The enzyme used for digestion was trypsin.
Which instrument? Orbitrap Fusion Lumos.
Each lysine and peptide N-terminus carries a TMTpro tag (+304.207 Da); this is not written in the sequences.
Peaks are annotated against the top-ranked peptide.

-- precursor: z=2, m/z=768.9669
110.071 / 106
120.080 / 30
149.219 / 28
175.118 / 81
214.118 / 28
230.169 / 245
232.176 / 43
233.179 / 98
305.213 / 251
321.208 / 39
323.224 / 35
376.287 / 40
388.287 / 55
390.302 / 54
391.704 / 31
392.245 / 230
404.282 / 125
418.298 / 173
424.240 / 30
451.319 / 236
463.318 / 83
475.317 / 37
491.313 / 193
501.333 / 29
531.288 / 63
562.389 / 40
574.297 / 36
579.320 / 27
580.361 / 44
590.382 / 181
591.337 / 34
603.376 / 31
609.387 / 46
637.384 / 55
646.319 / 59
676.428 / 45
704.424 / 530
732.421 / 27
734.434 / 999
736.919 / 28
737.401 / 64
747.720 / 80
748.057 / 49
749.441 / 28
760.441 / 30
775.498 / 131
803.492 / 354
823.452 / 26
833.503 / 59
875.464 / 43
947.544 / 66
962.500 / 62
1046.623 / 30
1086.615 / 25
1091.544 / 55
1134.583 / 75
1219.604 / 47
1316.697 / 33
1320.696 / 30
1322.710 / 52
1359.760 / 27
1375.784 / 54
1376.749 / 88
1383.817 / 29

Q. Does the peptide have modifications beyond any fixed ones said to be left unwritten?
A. No, there is none to report.

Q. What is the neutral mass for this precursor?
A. That works out to 1535.919 Da: (m/z − 1.00728) × 2.

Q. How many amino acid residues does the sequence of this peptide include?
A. Residues: 9.

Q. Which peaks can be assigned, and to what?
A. 214.118: int. VN; 305.213: cleaved tag; 392.245: b1; 451.319: y1; 463.318: a2; 491.313: b2; 562.389: a3; 580.361: y2; 590.382: b3; 637.384: y3; 676.428: a4; 704.424: b4; 734.434: y4; 775.498: a5; 803.492: b5; 833.503: y5; 947.544: y6; 1046.623: y7; 1086.615: b8

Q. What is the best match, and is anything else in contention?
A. SVVNVPGEK
Posterior probability: 99%

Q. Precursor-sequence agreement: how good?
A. Computed m/z 768.9657, giving +1.6 ppm error.